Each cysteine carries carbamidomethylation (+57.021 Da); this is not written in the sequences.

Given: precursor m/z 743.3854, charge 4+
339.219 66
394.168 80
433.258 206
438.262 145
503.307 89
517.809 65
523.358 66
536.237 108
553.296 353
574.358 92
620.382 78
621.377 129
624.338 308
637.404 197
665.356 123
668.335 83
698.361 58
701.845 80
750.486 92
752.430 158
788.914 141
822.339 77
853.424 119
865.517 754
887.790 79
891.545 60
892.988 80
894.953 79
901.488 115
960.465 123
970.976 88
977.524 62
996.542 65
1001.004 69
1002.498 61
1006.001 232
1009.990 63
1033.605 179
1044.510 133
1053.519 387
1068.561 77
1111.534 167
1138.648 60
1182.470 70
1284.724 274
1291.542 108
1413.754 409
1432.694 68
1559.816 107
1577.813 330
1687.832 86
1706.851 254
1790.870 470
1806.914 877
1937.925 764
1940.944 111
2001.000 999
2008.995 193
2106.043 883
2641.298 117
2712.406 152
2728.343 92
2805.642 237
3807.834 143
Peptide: LKAPLNLDPAMTEYEFANHIQELGKK
Confidence: 99%
Could also be: none found
Mods: none
Elemental formula: C134H212N34O40S
Calculated mass: 2969.5321 Da
Precursor mass error: -6.6 ppm
Explained intensity: 65%
Cleavages seen: 13 of 25
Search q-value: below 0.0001
Source protein: Glycine dehydrogenase (decarboxylating) (gcvP, A5FMT0)
Species: Flavobacterium johnsoniae
Order not fixed by the main ion series: L1-L5, F16-N18, H19-Q21, E22-K26
Annotated peaks:
339.219 66 unassigned
394.168 80 unassigned
433.258 206 b8²⁺
438.262 145 unassigned
503.307 89 unassigned
517.809 65 unassigned
523.358 66 b5
536.237 108 unassigned
553.296 353 PLNLD internal
574.358 92 y5
620.382 78 b6-NH3
621.377 129 unassigned
624.338 308 b12-H2O²⁺
637.404 197 b6
665.356 123 unassigned
668.335 83 unassigned
698.361 58 y12-H2O²⁺
701.845 80 unassigned
750.486 92 b7
752.430 158 unassigned
788.914 141 y13²⁺
822.339 77 unassigned
853.424 119 y14²⁺
865.517 754 b8
887.790 79 unassigned
891.545 60 unassigned
892.988 80 unassigned
894.953 79 y15-H2O²⁺
901.488 115 unassigned
960.465 123 y16-H2O²⁺
970.976 88 unassigned
977.524 62 unassigned
996.542 65 unassigned
1001.004 69 b18-H2O²⁺
1002.498 61 unassigned
1006.001 232 unassigned
1009.990 63 b18²⁺
1033.605 179 b10
1044.510 133 y18-H2O²⁺
1053.519 387 y18²⁺
1068.561 77 unassigned
1111.534 167 unassigned
1138.648 60 unassigned
1182.470 70 unassigned
1284.724 274 y11
1291.542 108 unassigned
1413.754 409 y12
1432.694 68 unassigned
1559.816 107 y13-NH3
1577.813 330 unassigned
1687.832 86 y14-H2O
1706.851 254 unassigned
1790.870 470 unassigned
1806.914 877 y15
1937.925 764 y16
1940.944 111 unassigned
2001.000 999 b18-H2O
2008.995 193 y17
2106.043 883 y18
2641.298 117 y23-NH3
2712.406 152 unassigned
2728.343 92 unassigned
2805.642 237 unassigned
3807.834 143 unassigned

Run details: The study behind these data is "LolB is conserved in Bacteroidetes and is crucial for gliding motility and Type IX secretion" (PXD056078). Organism: Flavobacterium johnsoniae. Protease used: trypsin. Measured on timsTOF Pro.